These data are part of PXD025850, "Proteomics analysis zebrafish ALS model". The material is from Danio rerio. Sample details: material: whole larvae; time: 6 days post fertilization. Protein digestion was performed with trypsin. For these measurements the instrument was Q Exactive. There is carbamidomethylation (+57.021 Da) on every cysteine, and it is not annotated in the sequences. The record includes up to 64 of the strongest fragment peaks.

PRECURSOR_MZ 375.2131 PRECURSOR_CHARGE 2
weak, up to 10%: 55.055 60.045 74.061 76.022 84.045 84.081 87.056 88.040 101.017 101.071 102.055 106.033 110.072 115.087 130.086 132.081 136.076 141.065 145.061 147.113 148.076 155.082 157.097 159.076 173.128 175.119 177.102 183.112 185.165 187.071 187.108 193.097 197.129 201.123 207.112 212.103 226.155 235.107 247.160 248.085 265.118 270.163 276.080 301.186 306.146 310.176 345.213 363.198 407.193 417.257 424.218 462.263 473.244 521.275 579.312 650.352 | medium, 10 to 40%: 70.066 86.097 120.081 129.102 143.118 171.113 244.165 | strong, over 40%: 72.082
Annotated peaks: y1+ 147.113, y2+ 244.165, y3+ 345.213, y5+ 579.312, y6+ 650.352, b2+ 171.113, y1-H2O+ 129.102, y1-NH3+ 130.086, y2-H2O+ 226.155, a2+ 143.118, int AY-CO 207.112, int AY 235.107, int YT 265.118, int AAY 306.146, int AAYT 407.193, Imm-P 70.066, Imm-V 72.082, Imm-T 74.061, Imm-K-NH3 84.081, Imm-Y 136.076
Possible peptides:
  VAAYTPK | high, 95%
Mods: none
Elemental formula: C35H56N8O10
Monoisotopic mass: 748.4119 Da
Error: -0.4 ppm
Backbone bonds with an ion: 5 of 6
Order not shown by the fragments: A3-Y4